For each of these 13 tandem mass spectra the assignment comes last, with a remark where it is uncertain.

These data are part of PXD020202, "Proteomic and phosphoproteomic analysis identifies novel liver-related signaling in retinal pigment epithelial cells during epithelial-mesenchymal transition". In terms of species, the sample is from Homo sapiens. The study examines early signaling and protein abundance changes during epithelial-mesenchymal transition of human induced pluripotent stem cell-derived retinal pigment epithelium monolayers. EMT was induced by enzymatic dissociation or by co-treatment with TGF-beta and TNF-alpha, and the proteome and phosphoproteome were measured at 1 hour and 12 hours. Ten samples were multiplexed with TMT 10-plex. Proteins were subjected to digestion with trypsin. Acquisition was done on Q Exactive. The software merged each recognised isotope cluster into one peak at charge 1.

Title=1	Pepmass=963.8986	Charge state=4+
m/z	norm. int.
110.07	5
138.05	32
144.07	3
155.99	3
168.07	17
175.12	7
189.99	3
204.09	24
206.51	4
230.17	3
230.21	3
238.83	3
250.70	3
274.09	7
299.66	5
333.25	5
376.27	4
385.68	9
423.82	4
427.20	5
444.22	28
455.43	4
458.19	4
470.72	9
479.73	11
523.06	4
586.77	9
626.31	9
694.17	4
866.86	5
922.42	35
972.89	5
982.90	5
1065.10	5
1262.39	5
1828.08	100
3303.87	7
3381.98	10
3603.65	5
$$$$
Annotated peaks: 110.07 imm H; 175.12 y1; 230.17 cleaved tag; 385.68 b6++; 427.20 b7-H2O++; 444.22 y4; 458.19 internal PDTGS; 470.72 b8-H2O++; 479.73 b8++; 586.77 b10++; 626.31 b4
Leading candidate: [TMT6plex]-DSGHGSTSVDSEGFSIPDTGSHC[Carbamidomethyl]SSEYAASS[Phospho]PGDR
Confidence: 25%
Other candidates: [TMT6plex]-DSGHGSTSVDSEGFSIPDTGSHC[Carbamidomethyl]SSEY[Phospho]AASSPGDR (confidence 15%)
The doubt is over which residue is modified.

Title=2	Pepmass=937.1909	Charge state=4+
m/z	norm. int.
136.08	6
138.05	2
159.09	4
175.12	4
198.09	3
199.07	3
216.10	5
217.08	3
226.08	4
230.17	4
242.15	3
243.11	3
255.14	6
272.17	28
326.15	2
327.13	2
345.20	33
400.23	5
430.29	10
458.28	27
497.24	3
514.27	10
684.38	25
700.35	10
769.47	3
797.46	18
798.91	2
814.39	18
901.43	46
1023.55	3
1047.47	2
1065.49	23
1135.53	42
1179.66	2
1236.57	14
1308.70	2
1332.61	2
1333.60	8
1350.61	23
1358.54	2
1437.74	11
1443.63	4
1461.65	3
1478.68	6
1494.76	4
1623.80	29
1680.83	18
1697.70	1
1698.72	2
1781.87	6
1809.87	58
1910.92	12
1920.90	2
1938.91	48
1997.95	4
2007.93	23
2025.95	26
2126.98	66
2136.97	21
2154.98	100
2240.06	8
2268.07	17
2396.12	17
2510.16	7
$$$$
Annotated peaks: 136.08 imm Y; 159.09 imm W; 175.12 y1; 198.09 internal NT-H2O; 199.07 internal ES-H2O; 216.10 internal NT; 217.08 internal ES; 230.17 cleaved tag; 242.15 internal LQ; 243.11 internal QN; 255.14 y2-NH3; 272.17 y2; 345.20 b1; 400.23 y3; 430.29 a2; 458.28 b2; 497.24 y4-NH3; 514.27 y4; 684.38 b4; 700.35 y5; 769.47 a5; 797.46 b5; 814.39 y6; 901.43 y7; 1023.55 b7; 1047.47 y8-NH3; 1135.53 y9; 1179.66 b8; 1236.57 y10; 1308.70 b9; 1332.61 y11-H2O; 1333.60 y11-NH3; 1350.61 y11; 1437.74 b10; 1461.65 y12-NH3; 1478.68 y12; 1494.76 b11; 1623.80 b12; 1680.83 b13; 1781.87 a14; 1809.87 b14; 1910.92 a15; 1920.90 b15-H2O; 1938.91 b15; 1997.95 a16; 2007.93 b16-H2O; 2025.95 b16; 2126.98 a17; 2136.97 b17-H2O; 2154.98 b17; 2240.06 a18; 2268.07 b18; 2396.12 b19; 2510.16 b20
Leading candidate: [TMT6plex]-DIPELPEREEGEGEESELQNTAYSNWNQPR
Confidence: 99%

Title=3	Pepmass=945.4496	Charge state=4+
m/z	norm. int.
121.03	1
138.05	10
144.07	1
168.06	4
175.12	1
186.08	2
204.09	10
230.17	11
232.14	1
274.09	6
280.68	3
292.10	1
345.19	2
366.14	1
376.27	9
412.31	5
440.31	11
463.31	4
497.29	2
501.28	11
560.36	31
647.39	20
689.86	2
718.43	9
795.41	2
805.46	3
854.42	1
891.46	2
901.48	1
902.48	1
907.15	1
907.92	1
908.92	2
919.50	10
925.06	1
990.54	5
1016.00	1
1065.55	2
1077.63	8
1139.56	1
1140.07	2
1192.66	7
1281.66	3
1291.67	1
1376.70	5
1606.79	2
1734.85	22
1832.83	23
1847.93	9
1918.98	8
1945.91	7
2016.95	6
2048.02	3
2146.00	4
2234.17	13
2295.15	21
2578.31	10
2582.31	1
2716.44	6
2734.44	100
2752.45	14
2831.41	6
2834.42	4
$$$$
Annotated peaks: 230.17 cleaved tag; 280.68 y3++; 345.19 b1; 376.27 y1; 463.31 y2; 560.36 y3; 647.39 y4; 718.43 y5; 805.46 y6; 901.48 y7-H2O; 902.48 y7-NH3; 907.92 b11-H2O++; 908.92 y16-NH3++; 919.50 y7; 990.54 y8; 1077.63 b5; 1192.66 b6; 1376.70 b8-H3PO4; 1606.79 b10-H3PO4; 1734.85 b11-H3PO4; 1832.83 b11; 1847.93 b12-H3PO4; 1918.98 b13-H3PO4; 1945.91 b12; 2016.95 b13; 2048.02 b14-H3PO4; 2146.00 b14
Leading candidate: [TMT6plex]-DIK[TMT6plex]FDDS[Phospho]DTEQIAEEGDDNLANSASPSK[TMT6plex]
Confidence: 80%
Other candidates: [TMT6plex]-DIK[TMT6plex]FDDSDT[Phospho]EQIAEEGDDNLANSASPSK[TMT6plex] (confidence 15%)
The doubt is over which residue is modified.

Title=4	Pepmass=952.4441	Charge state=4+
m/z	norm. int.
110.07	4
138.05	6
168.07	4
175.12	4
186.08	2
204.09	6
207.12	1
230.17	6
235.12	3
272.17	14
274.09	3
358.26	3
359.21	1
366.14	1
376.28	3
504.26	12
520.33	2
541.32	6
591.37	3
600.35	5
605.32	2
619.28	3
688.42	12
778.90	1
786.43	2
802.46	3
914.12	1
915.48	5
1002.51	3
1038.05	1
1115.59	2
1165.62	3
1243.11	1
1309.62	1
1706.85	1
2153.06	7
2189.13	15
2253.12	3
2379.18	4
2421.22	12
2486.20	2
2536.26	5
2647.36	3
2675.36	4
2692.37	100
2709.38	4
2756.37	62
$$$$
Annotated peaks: 110.07 imm H; 230.17 cleaved tag; 358.26 y1-H2O; 359.21 b1; 376.28 y1; 520.33 y3; 591.37 y4; 600.35 b3; 688.42 y5; 786.43 b4; 802.46 y6; 915.48 b5; 1002.51 b6; 1115.59 b7; 1165.62 y9
Leading candidate: [TMT6plex]-EIQWESLTTS[Phospho]AAEGAHPS[Phospho]PLM[Oxidation]PHENPASGK[TMT6plex]
Confidence: 20%
Other candidates: [TMT6plex]-EIQWESLTT[Phospho]SAAEGAHPS[Phospho]PLM[Oxidation]PHENPASGK[TMT6plex] (confidence 15%); [TMT6plex]-EIQWESLT[Phospho]TSAAEGAHPS[Phospho]PLM[Oxidation]PHENPASGK[TMT6plex] (confidence 15%); [TMT6plex]-EIQWESLT[Phospho]TS[Phospho]AAEGAHPSPLM[Oxidation]PHENPASGK[TMT6plex] (confidence 15%)
The doubt is over which residue is modified.

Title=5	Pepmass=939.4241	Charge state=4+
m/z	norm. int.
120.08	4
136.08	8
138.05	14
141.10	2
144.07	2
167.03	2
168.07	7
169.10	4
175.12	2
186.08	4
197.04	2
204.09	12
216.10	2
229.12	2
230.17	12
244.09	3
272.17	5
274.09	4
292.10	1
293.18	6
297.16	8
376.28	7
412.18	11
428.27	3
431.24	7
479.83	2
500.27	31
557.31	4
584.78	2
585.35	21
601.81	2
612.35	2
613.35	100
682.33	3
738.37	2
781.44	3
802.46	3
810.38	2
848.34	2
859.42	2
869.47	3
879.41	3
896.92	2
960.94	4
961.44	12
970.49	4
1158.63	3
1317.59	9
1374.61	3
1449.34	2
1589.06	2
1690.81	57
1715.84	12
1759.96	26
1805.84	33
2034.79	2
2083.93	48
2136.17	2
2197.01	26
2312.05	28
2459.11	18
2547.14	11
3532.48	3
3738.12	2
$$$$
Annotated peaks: 120.08 imm F; 136.08 imm Y; 141.10 internal PA-CO; 169.10 internal PA; 175.12 y1; 216.10 internal SQ; 229.12 internal DL; 230.17 cleaved tag; 244.09 internal QD; 272.17 y2; 297.16 internal PAQ; 412.18 internal PAQD; 428.27 y3; 431.24 b2; 500.27 b3-H3PO4; 557.31 y4; 601.81 y11++; 613.35 b4-H3PO4; 738.37 y13++; 781.44 b6-H3PO4; 879.41 b6; 960.94 y17++; 970.49 y8-NH3; 1374.61 y24++; 1690.81 y15; 1805.84 y16; 2083.93 y18; 2197.01 y19; 2312.05 y20; 2459.11 y21
Leading candidate: [TMT6plex]-SNS[Phospho]IPAQDSSFDLYDDSQLC[Carbamidomethyl]GSATSLEERPR
Confidence: 98%

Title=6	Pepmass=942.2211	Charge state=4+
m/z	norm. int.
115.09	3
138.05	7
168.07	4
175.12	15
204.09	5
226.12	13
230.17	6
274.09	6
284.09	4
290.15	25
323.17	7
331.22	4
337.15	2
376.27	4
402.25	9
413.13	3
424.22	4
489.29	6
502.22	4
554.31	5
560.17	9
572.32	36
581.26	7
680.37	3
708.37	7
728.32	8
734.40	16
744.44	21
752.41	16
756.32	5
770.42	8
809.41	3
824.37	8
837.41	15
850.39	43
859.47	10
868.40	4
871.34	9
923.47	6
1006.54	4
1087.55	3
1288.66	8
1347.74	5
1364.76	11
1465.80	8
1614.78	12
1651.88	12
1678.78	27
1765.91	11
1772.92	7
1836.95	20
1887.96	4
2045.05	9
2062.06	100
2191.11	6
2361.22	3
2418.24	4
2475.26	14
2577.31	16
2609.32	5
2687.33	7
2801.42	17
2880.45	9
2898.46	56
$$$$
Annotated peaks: 175.12 y1; 226.12 internal PQ; 230.17 cleaved tag; 290.15 y2; 323.17 internal PPQ; 331.22 b1; 402.25 b2; 424.22 internal TPPQ; 489.29 b3; 502.22 y4; 572.32 b4-H3PO4; 770.42 b6-H3PO4; 850.39 b6-H2O; 868.40 b6; 1087.55 y20-NH3++; 1288.66 y25++; 1347.74 y12-NH3; 1364.76 y12; 1465.80 y13; 1651.88 y15; 1765.91 y16; 1836.95 y17; 2045.05 y19-NH3; 2062.06 y19; 2191.11 y20; 2361.22 y22; 2418.24 y23; 2475.26 y24; 2687.33 y26-NH3; 2801.42 y27; 2880.45 y28-H2O; 2898.46 y28
Leading candidate: [TMT6plex]-TAST[Phospho]PTPPQTGGGLEPQANGETPQVAVIVRPDDR
Confidence: 98%

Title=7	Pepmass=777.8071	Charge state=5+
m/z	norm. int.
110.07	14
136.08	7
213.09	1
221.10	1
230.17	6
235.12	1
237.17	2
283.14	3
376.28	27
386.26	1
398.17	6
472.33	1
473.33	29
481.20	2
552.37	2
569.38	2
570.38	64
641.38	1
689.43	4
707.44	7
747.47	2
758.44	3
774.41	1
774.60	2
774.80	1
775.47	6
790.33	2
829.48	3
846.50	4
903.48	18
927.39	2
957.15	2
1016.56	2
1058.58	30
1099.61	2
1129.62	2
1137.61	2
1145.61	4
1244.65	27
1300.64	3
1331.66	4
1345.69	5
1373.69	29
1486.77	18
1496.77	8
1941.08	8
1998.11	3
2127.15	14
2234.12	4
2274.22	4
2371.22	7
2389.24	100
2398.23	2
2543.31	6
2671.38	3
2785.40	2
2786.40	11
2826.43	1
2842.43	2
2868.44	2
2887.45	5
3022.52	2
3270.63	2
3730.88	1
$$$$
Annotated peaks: 110.07 imm H; 136.08 imm Y; 213.09 internal PD; 230.17 cleaved tag; 235.12 internal HP; 237.17 y2++; 283.14 internal PGQ; 376.28 y1; 398.17 internal DPGQ; 473.33 y2; 552.37 y3-H2O; 570.38 y3; 641.38 internal PK[TMT6plex]GE; 689.43 y4-H2O; 707.44 y4; 747.47 a4; 758.44 b4-NH3; 774.41 precursor-NH3^5; 774.60 precursor-NH3^5 13C; 774.80 precursor-NH3^5 13C2; 775.47 b4; 829.48 b5-NH3; 846.50 b5; 903.48 internal PK[TMT6plex]GEFD; 1058.58 b7; 1099.61 y7; 1129.62 b8; 1137.61 b16++; 1244.65 b9; 1345.69 a10; 1373.69 b10; 1486.77 b11; 1496.77 y11; 1941.08 b13; 1998.11 b14; 2127.15 b15; 2274.22 b16; 2371.22 b17-H2O; 2389.24 b17; 2543.31 b19; 2671.38 b20; 2786.40 b21; 2887.45 b22
Leading candidate: [TMT6plex]-FRLEAPDADELPK[TMT6plex]GEFDPGQDTYQHPPK[TMT6plex]
Confidence: 99%

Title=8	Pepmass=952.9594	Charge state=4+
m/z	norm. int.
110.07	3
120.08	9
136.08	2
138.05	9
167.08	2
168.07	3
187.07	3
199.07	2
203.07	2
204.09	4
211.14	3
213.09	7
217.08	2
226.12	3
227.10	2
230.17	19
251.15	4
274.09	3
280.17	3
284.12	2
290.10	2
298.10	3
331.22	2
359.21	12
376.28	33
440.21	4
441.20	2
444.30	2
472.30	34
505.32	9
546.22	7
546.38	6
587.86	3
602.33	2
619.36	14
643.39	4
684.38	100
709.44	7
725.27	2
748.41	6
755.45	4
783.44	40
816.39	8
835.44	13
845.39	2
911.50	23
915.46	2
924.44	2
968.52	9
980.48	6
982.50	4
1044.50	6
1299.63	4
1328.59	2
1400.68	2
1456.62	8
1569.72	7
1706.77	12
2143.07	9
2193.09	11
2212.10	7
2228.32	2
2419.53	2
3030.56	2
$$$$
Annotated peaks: 110.07 imm H; 120.08 imm F; 187.07 internal GE; 199.07 internal ES-H2O; 203.07 internal SD; 211.14 internal LP; 213.09 internal PD; 217.08 internal ES; 230.17 cleaved tag; 251.15 internal LH; 290.10 internal SDS; 331.22 a1; 359.21 b1; 376.28 y1; 440.21 internal PDVQ; 444.30 a2; 472.30 b2; 505.32 y2; 602.33 y3-NH3; 619.36 y3; 684.38 b4; 748.41 y4; 755.45 a5; 783.44 b5; 835.44 y5; 911.50 b6; 968.52 b7; 982.50 y6; 1299.63 b10; 1400.68 y23-H3PO4++; 1456.62 y10; 1569.72 y11; 1706.77 y12; 2143.07 y16; 2212.10 y17-H3PO4
Leading candidate: [TMT6plex]-ELPDVQGESDSIS[Phospho]PLLLHLEDDDFSENEK[TMT6plex]
Confidence: 85%
Other candidates: [TMT6plex]-ELPDVQGESDS[Phospho]ISPLLLHLEDDDFSENEK[TMT6plex] (confidence 15%)
The doubt is over which residue is modified.

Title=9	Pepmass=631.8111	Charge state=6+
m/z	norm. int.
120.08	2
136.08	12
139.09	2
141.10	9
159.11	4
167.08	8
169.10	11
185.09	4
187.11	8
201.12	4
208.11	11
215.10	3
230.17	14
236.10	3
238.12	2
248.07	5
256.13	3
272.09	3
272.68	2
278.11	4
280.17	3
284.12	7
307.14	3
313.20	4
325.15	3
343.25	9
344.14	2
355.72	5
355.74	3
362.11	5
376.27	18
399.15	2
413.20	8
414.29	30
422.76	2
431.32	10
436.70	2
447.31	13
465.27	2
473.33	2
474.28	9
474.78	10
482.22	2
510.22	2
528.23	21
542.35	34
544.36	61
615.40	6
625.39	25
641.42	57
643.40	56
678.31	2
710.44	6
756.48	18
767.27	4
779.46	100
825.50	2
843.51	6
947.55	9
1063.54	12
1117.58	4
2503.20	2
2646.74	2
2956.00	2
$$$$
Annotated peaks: 136.08 imm Y; 141.10 internal PA-CO; 159.11 internal VS-CO; 167.08 internal PS-H2O; 169.10 internal PA; 185.09 internal PS; 187.11 internal VS; 201.12 internal LS; 215.10 internal DV; 230.17 cleaved tag; 238.12 internal SPA-H2O; 248.07 internal SC[Carbamidomethyl]; 256.13 internal SPA; 272.68 y3++; 278.11 internal NY; 343.25 b1; 344.14 internal LDD; 355.72 y5-H3PO4++; 362.11 internal SC[Carbamidomethyl]N; 376.27 y1; 413.20 internal PSLD; 414.29 b2; 447.31 y2; 528.23 internal PSLDD; 542.35 b3; 544.36 y3; 615.40 a4; 625.39 b4-H2O; 641.42 y4; 643.40 b4; 710.44 y5-H3PO4; 756.48 b5; 825.50 b6-H2O; 843.51 b6; 1063.54 y8; 1117.58 b8
Leading candidate: [TMT6plex]-LAQTLSC[Carbamidomethyl]NYNQPSLDDVSVVDSSPASS[Phospho]PPAK[TMT6plex]
Confidence: 90%

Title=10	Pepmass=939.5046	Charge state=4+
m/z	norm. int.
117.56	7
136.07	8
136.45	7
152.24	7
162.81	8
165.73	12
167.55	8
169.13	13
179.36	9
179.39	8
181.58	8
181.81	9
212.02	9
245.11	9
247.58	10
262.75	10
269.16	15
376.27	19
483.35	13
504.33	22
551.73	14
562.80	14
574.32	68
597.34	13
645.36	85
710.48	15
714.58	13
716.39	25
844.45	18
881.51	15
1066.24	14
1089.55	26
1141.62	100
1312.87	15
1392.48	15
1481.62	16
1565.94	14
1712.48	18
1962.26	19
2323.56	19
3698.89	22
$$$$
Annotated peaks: 136.07 imm Y; 376.27 y1; 504.33 y2; 562.80 y7-NH3++; 574.32 b4; 597.34 internal PGPVFV; 645.36 b5; 716.39 b6; 844.45 b7; 881.51 y5; 1089.55 b10; 1141.62 y7
Leading candidate: [TMT6plex]-AAMAAAQSGTPGPVFVELPVDVLYPYFMVQK[TMT6plex]
Confidence: 90%

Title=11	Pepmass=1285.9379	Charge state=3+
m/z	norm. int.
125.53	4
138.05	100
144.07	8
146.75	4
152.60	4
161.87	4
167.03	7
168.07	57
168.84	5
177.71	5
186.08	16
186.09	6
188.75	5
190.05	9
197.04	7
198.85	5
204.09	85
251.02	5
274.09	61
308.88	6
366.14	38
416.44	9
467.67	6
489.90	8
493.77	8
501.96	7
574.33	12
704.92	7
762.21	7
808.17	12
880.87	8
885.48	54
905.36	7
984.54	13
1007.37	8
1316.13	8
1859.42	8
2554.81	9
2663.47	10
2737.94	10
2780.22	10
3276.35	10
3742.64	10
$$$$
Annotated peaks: 190.05 b1; 574.33 y6; 885.48 y9; 984.54 y10
Leading candidate: [Acetyl]-M[Oxidation]DSAGQDINLNS[Phospho]PNK[TMT6plex]GLLSDSMTDVPVDTGVAAR
Confidence: 15%
Other candidates: [Acetyl]-M[Oxidation]DSAGQDINLNSPNK[TMT6plex]GLLSDSMT[Phospho]DVPVDTGVAAR (confidence 15%); [Acetyl]-M[Oxidation]DSAGQDINLNSPNK[TMT6plex]GLLSDS[Phospho]MTDVPVDTGVAAR (confidence 10%); [Acetyl]-M[Oxidation]DSAGQDINLNSPNK[TMT6plex]GLLS[Phospho]DSMTDVPVDTGVAAR (confidence 10%)
The doubt is over which residue is modified.

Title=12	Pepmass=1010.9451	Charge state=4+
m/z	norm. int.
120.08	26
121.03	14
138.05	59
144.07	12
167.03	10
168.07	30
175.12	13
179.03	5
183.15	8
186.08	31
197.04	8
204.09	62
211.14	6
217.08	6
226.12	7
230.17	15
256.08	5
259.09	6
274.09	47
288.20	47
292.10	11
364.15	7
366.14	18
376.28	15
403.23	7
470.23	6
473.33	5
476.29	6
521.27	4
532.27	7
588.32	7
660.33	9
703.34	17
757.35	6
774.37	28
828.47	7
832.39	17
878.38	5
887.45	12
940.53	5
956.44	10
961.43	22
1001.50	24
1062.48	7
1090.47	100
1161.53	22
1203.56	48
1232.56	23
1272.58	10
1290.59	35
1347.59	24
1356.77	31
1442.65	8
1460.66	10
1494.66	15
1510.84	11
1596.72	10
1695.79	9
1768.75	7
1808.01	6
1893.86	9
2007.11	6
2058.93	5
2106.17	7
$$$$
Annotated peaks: 120.08 imm F; 175.12 y1; 217.08 internal SE; 230.17 cleaved tag; 259.09 internal EE; 288.20 y2; 364.15 internal SEF; 403.23 y3; 470.23 internal PGVSE; 532.27 y4; 588.32 b3; 660.33 y5; 703.34 b4; 757.35 y6-NH3; 774.37 y6; 832.39 b5; 887.45 y7; 961.43 b6; 1001.50 y8; 1062.48 a7; 1090.47 b7; 1161.53 y9; 1203.56 b8; 1232.56 y10; 1272.58 b9-H2O; 1290.59 b9; 1347.59 y11; 1460.66 b11-H3PO4; 1494.66 y12
Leading candidate: [TMT6plex]-TQEDEEEISTS[Phospho]PGVSEFVSDAFDAC[Carbamidomethyl]NLNQEDLR
Confidence: 70%
Other candidates: [TMT6plex]-TQEDEEEISTSPGVS[Phospho]EFVSDAFDAC[Carbamidomethyl]NLNQEDLR (confidence 10%); [TMT6plex]-TQEDEEEISTSPGVSEFVS[Phospho]DAFDAC[Carbamidomethyl]NLNQEDLR (confidence 10%); [TMT6plex]-TQEDEEEIST[Phospho]SPGVSEFVSDAFDAC[Carbamidomethyl]NLNQEDLR (confidence 5%)
The doubt is over which residue is modified.

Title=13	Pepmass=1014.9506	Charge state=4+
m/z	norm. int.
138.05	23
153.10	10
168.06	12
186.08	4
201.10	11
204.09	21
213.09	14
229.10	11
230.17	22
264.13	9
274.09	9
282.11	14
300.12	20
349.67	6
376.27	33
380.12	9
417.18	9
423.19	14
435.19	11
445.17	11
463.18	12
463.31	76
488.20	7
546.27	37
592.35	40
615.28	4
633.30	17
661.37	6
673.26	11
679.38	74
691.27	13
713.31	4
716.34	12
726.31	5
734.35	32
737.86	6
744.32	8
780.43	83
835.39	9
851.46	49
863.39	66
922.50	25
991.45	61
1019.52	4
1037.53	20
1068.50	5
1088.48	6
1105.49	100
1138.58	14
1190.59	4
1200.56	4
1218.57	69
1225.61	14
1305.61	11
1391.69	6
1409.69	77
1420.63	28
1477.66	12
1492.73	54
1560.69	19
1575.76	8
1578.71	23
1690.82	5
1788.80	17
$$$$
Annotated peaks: 201.10 internal PM-CO; 213.09 internal PD; 229.10 internal PM; 230.17 cleaved tag; 282.11 internal PDS-H2O; 300.12 internal PDS; 376.27 y1; 380.12 internal PTT[Phospho]; 463.18 internal PDSY; 463.31 y2; 488.20 internal PSSTD; 546.27 b3; 592.35 y3; 633.30 b4; 661.37 y4-H2O; 679.38 y4; 691.27 internal PMPDSY; 716.34 b5-H2O; 734.35 b5; 780.43 y5; 835.39 a6; 851.46 y6; 863.39 b6; 922.50 y7; 991.45 b7; 1019.52 y8-H2O; 1037.53 y8; 1105.49 b8; 1138.58 y9; 1190.59 a9; 1200.56 b9-H2O; 1218.57 b9; 1225.61 y10; 1305.61 b10; 1391.69 y12-H2O; 1409.69 y12; 1420.63 b11; 1477.66 b12; 1492.73 y13-H3PO4; 1560.69 b13-H2O; 1578.71 b13; 1690.82 y15-H3PO4; 1788.80 y15
Leading candidate: [TMT6plex]-SNDSTEQNLSDGTPMPDSYPTT[Phospho]PSSTDAATSESK[TMT6plex]
Confidence: 70%
Other candidates: [TMT6plex]-SNDSTEQNLSDGTPMPDSYPT[Phospho]TPSSTDAATSESK[TMT6plex] (confidence 15%); [TMT6plex]-SNDSTEQNLSDGTPMPDS[Phospho]YPTTPSSTDAATSESK[TMT6plex] (confidence 5%)
The doubt is over which residue is modified.